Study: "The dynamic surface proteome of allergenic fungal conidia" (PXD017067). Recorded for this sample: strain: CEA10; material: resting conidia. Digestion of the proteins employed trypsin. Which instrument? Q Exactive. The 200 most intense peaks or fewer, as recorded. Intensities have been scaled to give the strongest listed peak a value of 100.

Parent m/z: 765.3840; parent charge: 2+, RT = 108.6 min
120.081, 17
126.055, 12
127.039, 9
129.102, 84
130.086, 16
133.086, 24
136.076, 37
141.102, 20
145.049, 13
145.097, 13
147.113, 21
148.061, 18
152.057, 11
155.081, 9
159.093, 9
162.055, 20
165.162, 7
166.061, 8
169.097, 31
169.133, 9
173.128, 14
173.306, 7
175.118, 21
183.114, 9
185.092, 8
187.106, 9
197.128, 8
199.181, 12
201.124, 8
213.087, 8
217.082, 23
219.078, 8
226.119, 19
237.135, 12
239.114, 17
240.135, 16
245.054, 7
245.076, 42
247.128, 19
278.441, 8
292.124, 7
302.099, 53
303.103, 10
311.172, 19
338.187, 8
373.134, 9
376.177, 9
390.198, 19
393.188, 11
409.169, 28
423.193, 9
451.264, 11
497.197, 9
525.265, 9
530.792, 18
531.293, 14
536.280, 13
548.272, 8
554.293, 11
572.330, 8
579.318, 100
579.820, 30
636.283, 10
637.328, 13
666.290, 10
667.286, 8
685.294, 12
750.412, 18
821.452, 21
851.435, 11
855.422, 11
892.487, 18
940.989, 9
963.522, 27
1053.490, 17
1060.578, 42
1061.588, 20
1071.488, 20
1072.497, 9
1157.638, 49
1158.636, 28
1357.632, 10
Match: DEGAPPAAALADIYR (99%)
PTMs: none | Elemental formula: C67H104N18O23 | Calculated mass: 1528.7522 Da | Error: +0.8 ppm | Bonds covered: 11 of 14 | Precursor neutral mass: 1528.753 Da | Residues the ladder does not order: D1-E2, A11-D12, I13-Y14
Peak labels: imm(Y) at 136.08; y1 at 175.12; a2 at 217.08; internal GAP at 226.12; internal PAA at 240.14; b2 at 245.08; b3 at 302.10; b3 isotope at 303.10; internal PAAA at 311.17; b4 at 373.13; y3 at 451.26; y10^2 at 530.79; y10^2 isotope at 531.29; y11^2 at 579.32; y11^2 isotope at 579.82; y5 at 637.33; y6 at 750.41; y7 at 821.45; y8 at 892.49; y9 at 963.52; y10 at 1060.58; y10 isotope at 1061.59; y11 at 1157.64; y11 isotope at 1158.64